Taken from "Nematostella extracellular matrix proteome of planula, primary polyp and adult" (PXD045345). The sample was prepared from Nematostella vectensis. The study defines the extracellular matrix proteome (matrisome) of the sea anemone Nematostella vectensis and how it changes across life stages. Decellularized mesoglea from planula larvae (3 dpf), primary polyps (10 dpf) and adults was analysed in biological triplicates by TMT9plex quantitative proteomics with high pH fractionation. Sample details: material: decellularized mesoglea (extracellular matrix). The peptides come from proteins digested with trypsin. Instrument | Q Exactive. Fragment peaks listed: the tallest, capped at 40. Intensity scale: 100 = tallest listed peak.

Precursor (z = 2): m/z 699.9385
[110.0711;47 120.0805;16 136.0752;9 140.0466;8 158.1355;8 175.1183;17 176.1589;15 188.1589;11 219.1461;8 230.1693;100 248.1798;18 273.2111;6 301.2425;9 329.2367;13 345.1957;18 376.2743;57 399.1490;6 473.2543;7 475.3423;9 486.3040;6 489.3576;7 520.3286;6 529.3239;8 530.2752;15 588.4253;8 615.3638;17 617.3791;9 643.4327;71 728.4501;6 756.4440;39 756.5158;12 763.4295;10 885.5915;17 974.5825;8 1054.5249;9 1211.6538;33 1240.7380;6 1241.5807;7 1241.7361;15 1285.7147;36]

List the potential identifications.
(+229.16)-DQGIIPGIK(+229.16)
Confidence in the match: 0.99

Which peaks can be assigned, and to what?
376.27 = y1 | 489.36 = y2 | 643.43 = y4 | 756.52 = y5 | 345.20 = b1 | 473.25 = b2 | 530.28 = b3 | 756.44 = b5 | 728.45 = a5 | 230.17 = tag ion

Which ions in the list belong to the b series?
b1, b2, b3 and b5.

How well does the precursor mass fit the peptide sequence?
The calculated m/z is 699.9397, so the error is -1.7 ppm.